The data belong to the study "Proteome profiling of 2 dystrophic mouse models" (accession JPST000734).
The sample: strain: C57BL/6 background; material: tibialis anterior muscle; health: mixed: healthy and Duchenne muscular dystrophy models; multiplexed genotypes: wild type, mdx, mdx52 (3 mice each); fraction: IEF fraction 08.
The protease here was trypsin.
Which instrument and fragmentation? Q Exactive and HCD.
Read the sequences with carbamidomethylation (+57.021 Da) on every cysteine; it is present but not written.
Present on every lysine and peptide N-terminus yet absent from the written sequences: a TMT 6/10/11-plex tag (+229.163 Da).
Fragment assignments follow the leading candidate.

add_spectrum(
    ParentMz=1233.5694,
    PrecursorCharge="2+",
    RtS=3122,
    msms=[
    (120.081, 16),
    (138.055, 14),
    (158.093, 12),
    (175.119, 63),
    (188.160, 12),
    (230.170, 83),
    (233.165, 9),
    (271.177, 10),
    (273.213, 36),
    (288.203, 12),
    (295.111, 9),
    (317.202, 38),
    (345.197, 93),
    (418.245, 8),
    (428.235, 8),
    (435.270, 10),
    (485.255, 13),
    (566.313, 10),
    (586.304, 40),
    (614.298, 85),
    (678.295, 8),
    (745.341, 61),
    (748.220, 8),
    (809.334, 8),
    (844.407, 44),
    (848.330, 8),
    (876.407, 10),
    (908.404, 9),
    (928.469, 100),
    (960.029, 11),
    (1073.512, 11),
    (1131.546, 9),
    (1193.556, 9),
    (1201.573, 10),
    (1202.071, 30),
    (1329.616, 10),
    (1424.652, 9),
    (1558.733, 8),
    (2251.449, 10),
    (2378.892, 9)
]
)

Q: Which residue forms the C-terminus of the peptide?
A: R, that is, arginine.

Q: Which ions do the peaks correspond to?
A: 175.119: y1 | 288.203: y2 | 435.270: y3 | 566.313: y4 | 928.469: y7 | 1329.616: y11 | 1558.733: y13 | 345.197: b1 | 678.295: b4 | 809.334: b5 | 908.404: b6 | 158.093: y1-NH3 | 271.177: y2-NH3 | 418.245: y3-NH3 | 428.235: b2-CH4SO | 485.255: b3-CH4SO | 614.298: b4-CH4SO | 745.341: b5-CH4SO | 844.407: b6-CH4SO | 1073.512: b8-CH4SO | 317.202: a1 | 1201.573: precursor-CH4SO^2 | 295.111: internal YM | 120.081: immonium F | 230.170: tag ion

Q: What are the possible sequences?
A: DM(ox)GEMVTQGQTDAQYMFLR (confidence 90%); or DMGEM(ox)VTQGQTDAQYMFLR (confidence 10%)
Localization is not certain.

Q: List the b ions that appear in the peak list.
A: b1, b4, b5 and b6.

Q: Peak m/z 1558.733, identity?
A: m/z: 1558.733 | Ion: y13 | Description: the last 13 residues (TQGQTDAQYMFLR), charge 1+

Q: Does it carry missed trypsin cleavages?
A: It has none.